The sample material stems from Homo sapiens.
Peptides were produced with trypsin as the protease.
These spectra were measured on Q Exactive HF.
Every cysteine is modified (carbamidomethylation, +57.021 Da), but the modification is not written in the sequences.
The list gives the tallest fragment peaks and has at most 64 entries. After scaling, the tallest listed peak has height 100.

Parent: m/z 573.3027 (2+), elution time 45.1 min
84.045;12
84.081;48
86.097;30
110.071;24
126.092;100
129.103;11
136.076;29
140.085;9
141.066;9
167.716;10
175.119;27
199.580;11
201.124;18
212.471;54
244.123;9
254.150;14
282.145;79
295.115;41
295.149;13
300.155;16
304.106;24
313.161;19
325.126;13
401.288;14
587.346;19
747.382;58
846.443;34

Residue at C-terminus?
Arginine [R].

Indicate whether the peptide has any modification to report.
Yes. Modification entry: acetylation on K2.

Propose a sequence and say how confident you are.
1) EK[Acetyl]VCADLIR, 99%

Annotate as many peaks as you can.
{"126.092": "Imm-K(ac)-17", "282.145": "b2-18", "747.382": "y6", "846.443": "y7", "86.097": "Imm-L/I", "175.119": "y1", "587.346": "y5", "300.155": "b2", "401.288": "y3", "84.045": "Imm-E-18"}

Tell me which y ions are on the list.
y1, y3, y5, y6 and y7.